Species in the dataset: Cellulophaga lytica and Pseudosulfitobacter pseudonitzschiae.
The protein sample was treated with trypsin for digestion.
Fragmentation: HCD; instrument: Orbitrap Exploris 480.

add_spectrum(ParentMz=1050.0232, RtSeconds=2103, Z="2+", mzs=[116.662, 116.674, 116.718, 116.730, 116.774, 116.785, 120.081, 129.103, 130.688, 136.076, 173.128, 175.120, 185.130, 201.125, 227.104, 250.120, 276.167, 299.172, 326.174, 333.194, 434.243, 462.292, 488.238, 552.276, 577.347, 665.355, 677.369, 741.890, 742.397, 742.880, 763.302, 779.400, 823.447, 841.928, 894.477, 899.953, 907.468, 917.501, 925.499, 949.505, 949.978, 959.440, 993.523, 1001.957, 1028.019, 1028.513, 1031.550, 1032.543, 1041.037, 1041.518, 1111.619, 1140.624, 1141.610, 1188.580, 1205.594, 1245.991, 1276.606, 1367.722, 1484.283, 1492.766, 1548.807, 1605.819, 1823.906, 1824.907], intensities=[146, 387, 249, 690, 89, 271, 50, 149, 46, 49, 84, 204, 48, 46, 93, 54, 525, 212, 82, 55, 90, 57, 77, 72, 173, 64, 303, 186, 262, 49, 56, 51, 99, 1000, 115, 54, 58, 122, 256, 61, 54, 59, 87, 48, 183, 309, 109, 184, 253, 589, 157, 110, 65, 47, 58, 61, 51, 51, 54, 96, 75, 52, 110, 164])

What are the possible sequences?
SITDAEEGRFVAGTIFETR, probability 99%

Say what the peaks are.
175.120,y1 +R
276.167,y2 +T
552.276,y4 +FE
665.355,y5 +I
823.447,y7 +GT
894.477,y8 +A
993.523,y9 +V
1140.624,y10 +F
677.369,y12^2 +GR
741.890,y13^2 +E
841.928,y15^2 +AE
949.978,y17^2 +TD
201.125,b2 +SI
488.238,b5 +TDA
959.440,b9
1205.594,b11 +FV
1276.606,b12 +A
1823.906,b17
173.128,a2
1041.037,parent-H2O^2
1041.518,parent-NH3^2
120.081,Imm-F
742.397,y13^2 iso1
1824.907,b17 iso1

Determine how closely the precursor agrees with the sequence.
Theory gives m/z 1050.0238; the error is then -0.6 ppm.

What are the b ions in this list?
b2, b5, b9, b11, b12 and b17.